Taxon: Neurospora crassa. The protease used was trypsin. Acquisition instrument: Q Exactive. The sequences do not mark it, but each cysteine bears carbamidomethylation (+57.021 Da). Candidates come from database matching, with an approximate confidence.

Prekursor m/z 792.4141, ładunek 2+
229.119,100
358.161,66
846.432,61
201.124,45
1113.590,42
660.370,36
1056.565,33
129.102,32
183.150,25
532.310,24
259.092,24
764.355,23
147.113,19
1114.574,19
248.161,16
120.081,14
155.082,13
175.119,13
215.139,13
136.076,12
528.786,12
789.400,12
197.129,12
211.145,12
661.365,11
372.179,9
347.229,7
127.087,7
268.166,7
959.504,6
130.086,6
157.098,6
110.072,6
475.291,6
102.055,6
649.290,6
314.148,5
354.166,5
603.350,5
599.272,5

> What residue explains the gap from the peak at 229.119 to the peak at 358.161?
Here the gap is 129.042, a match for glutamate (E) with its residue mass of 129.043.

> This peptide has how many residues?
Peptide length = 17 residues.

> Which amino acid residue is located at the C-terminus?
Residue: lysine (K).

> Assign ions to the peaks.
y1 = 147.113, y2 = 248.161, y3 = 347.229, y5 = 475.291, y6 = 532.310, y7 = 603.350, y8 = 660.370, y9 = 789.400, y10 = 846.432, y11 = 959.504, y12 = 1056.565, y12^2 = 528.786, y13 = 1113.590, b2 = 229.119, b3 = 358.161, y1-H2O = 129.102, y1-NH3 = 130.086, a2 = 201.124, int(GP-CO) = 127.087, int(GP) = 155.082, int(PL-CO) = 183.150, int(PL) = 211.145, int(EE) = 259.092, int(LGP) = 268.166, int(EEL-H2O) = 354.166, int(EEL) = 372.179, imm E = 102.055

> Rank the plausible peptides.
  VEELGPLGEGAGGAVTK, 99%

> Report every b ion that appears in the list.
b2 and b3.

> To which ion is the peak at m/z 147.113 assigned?
m/z 147.113: y1, the last residue (K), charge 1+.

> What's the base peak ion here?
m/z 229.119 is identified as b2, representing the first 2 residues (VE), charge 1+.